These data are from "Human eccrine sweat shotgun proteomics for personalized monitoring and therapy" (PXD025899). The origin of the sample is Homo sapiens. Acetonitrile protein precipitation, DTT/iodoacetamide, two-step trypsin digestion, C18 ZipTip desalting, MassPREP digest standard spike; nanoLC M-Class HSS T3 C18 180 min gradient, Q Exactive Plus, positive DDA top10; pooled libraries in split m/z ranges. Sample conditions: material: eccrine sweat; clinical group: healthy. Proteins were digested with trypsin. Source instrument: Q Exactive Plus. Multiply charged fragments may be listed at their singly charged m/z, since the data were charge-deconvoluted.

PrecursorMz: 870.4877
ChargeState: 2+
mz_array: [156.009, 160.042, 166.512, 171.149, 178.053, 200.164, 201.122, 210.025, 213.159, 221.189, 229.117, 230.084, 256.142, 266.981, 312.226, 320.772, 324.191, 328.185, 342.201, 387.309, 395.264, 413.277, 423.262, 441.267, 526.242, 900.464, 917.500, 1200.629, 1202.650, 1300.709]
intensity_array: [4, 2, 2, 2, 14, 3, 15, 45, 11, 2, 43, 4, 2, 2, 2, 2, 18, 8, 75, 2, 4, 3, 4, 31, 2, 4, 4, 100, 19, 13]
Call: EVLVVPWQNSSQLLK
Conf.: probable, 90%
Error: -0.5 ppm
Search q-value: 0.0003
Protein: Cystatin-M (CST6, Q15828)
Protein's organism: Homo sapiens
Precursor neutral mass: 1738.961 Da
Specificity: one end was not made by the enzyme
Peak assignments: y8 917.500, y10 1200.629, b2 229.117, b3 342.201, b4 441.267, b3-H2O 324.191, b4-H2O 423.262, a2 201.122, a4 413.277, internal-VL 213.159, internal-VLV 312.226